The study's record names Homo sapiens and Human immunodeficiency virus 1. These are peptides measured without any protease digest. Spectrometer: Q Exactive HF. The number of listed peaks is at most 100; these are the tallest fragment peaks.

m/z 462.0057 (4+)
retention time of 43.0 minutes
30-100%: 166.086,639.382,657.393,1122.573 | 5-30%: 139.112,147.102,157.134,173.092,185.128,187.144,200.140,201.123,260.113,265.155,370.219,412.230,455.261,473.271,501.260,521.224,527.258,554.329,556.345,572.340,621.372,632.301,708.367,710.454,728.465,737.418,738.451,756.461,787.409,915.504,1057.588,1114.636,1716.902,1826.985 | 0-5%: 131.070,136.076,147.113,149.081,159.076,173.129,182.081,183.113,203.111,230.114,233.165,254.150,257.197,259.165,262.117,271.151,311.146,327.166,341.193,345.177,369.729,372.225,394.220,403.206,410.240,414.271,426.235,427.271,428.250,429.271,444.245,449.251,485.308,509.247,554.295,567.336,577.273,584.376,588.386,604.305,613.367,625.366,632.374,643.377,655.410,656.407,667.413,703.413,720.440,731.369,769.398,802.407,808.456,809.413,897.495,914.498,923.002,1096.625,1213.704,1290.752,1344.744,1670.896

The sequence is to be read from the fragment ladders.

The precursor sits at m/z 462.0057 with charge 4+, so the neutral mass is 1843.994 Da.

y fragments, read from the C-terminus, starting with one water and one proton (19.018):
y1 147.113: +128.095 = K
y3 341.193: +194.080 = possibly G + H (order not shown)
y4 412.230: +71.037 = A
y5 527.258: +115.028 = D
y7 787.409: +260.151 = possibly F + L/I (order not shown)
y8 915.504: +128.095 = K
y10 1114.636: +199.132 = possibly A + K (order not shown)
y11 1213.704: +99.068 = V
y12 1344.744: +131.040 = M
Going from the last y ion to the whole peptide (MH+): 500.26 = a gap (residues unknown)

From the N-terminus, the b series, with one proton (1.007) as its origin:
b2 271.151: +270.144 = possibly N + R (order not shown)
b3 370.219: +99.068 = V
b4 501.260: +131.041 = M
b5 632.301: +131.041 = M
b6 731.369: +99.068 = V
b7 802.407: +71.038 = A

b 802.407 plus y 915.504 differs from the neutral mass plus two protons by 128.10 = K

From these steps alone: [270.144]VMMVAKK[260.151]DA[194.080]K.

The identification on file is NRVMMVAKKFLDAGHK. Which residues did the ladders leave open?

- NR: calculated 270.144, observed 270.144
- FL: calculated 260.152, observed 260.151
- GH: calculated 194.080, observed 194.080
The whole peptide comes to 1843.991 Da, against 1843.994 measured.

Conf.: 0.99
Labelled peaks:
b4: 501.260
b5: 632.301
b3: 370.219
y7: 787.409
y10: 1114.636
y8: 915.504
y4: 412.230
y5: 527.258
y10-H2O: 1096.625
y11: 1213.704
b2: 271.151
b6: 731.369
a5: 604.305
precursor(2+): 923.002
y12: 1344.744
y5-H2O: 509.247
y7-H2O: 769.398
y8-H2O: 897.495
y1: 147.113
y4-H2O: 394.220
b7: 802.407
y3: 341.193
y8-H2O(2+): 449.251